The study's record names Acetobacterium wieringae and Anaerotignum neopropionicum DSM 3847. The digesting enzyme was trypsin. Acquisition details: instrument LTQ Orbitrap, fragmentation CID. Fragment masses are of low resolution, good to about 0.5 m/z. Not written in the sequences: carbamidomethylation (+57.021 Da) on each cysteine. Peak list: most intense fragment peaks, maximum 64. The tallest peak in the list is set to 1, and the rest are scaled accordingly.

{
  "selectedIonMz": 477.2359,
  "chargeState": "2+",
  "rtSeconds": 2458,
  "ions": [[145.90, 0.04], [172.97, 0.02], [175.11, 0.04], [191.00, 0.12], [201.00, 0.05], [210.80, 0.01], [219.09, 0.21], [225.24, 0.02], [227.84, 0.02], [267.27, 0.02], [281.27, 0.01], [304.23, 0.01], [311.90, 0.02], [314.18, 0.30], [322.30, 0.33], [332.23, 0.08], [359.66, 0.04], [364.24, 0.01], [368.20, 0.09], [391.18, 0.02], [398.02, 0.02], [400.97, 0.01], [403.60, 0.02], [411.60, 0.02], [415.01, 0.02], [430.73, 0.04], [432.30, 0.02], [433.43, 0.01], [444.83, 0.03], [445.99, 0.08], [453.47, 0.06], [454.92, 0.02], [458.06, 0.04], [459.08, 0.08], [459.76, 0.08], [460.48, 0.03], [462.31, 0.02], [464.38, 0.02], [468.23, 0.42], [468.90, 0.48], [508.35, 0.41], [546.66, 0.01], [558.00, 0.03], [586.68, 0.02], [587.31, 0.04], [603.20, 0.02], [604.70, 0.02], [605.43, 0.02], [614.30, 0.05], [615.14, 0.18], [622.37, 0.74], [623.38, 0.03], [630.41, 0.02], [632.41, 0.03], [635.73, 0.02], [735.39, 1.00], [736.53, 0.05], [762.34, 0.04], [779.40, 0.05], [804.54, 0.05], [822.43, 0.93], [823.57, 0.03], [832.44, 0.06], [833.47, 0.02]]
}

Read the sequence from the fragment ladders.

In neutral form, the 2+ precursor at m/z 477.2359 has a mass of 952.457 Da.

y series read C-terminus first; origin at water plus a proton (19.018):
y1 175.11: +156.09 = R
y2 322.30: +147.19 = F
y3 508.35: +186.05 = W
y4 622.37: +114.02 = N
y5 735.39: +113.02 = L/I
y6 822.43: +87.04 = S
Last y ion to MH+: 131.03 = M

Beginning at a proton (1.007), read the b ions from the N-terminus:
b2 219.09: +218.08 = a gap, perhaps A + F, or A + M(+15.99), or M + S
b3 332.23: +113.14 = L/I
b5 632.41: +300.18 = a gap, perhaps H + Y, or N + W
b6 779.40: +146.99 = F
Final b -> MH+ less water: 156.05 = R

The peptide assignment is MSLNWFR, for which the calculated mass is 952.459 Da. The steps do not tell L from I, so the letters chosen there are not shown by the ladders.

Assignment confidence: 99%
Peaks accounted for:
- 735.39: y5
- 822.43: y6
- 622.37: y4
- 468.23: p-H2O++
- 508.35: y3
- 322.30: y2
- 314.18: b3-H2O
- 219.09: b2
- 191.00: a2
- 368.20: y5++
- 332.23: b3
- 614.30: b5-H2O
- 779.40: b6
- 804.54: y6-H2O
- 736.53: y5 isotope
- 175.11: y1
- 762.34: b6-NH3
- 632.41: b5
- 823.57: y6 isotope
- 623.38: y4 isotope